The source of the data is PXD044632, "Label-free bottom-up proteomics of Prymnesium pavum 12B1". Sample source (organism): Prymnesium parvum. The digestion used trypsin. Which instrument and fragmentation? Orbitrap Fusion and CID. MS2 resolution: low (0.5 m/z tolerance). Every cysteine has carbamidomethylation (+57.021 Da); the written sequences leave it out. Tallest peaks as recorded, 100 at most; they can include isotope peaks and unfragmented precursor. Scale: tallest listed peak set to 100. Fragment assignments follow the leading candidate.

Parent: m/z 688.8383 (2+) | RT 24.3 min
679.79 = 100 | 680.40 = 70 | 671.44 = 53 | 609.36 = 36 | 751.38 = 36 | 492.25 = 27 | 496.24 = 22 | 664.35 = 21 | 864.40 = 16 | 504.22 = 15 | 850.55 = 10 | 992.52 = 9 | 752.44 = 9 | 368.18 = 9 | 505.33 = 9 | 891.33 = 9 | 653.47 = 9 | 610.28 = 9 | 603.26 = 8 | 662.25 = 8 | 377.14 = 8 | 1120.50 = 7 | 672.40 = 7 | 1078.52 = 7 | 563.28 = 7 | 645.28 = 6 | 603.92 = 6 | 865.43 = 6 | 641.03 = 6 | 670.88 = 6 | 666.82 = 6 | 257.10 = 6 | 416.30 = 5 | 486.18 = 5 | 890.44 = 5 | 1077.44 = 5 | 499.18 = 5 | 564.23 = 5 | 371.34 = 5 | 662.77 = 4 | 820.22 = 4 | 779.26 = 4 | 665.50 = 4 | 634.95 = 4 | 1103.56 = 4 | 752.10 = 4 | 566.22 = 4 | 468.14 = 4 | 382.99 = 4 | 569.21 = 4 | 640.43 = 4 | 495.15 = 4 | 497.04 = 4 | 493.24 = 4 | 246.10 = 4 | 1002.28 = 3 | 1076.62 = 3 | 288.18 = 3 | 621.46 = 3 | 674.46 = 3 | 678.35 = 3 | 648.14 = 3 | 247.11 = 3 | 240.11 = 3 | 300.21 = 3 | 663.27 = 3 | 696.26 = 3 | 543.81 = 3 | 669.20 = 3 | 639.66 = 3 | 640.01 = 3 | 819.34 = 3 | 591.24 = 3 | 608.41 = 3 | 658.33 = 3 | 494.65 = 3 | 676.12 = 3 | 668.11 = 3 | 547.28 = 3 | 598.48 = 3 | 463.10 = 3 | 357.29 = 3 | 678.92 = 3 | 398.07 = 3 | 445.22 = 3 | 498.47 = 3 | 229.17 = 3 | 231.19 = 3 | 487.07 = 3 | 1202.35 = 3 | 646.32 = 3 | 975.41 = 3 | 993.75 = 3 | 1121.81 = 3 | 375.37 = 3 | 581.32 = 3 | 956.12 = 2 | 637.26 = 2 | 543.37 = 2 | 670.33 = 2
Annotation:
377.14: y3 +TTR
492.25: y4 +D
563.28: y5 +A
664.35: y6 +T
751.38: y7 +S
864.40: y8 +L
992.52: y9 +Q
1120.50: y10 +Q
257.10: b2 +QQ
1103.56: y10-NH3
240.11: b2-NH3
368.18: b3-NH3
495.15: b4-H2O
496.24: b4-NH3
608.41: b5-H2O
609.36: b5-NH3
229.17: a2
357.29: a3
679.79: prec-H2O^2
493.24: y4 13C
610.28: b5-NH3 13C
665.50: y6 13C
865.43: y8 13C
Candidate: QQQQLSTADTTR
ID confidence: confident
Alternative assignments: none in contention
Monoisotopic mass: 1375.6692 Da | Intensity explained: 44% | Bonds covered: 8 of 11 | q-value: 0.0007 | Source protein: Uncharacterized protein (AB1Y20_022719, A0AB34JH48) | Residues: 291-302 | Species: Prymnesium parvum | Observed mass: 1375.662 Da | Residues whose order the peaks leave open: T10-R12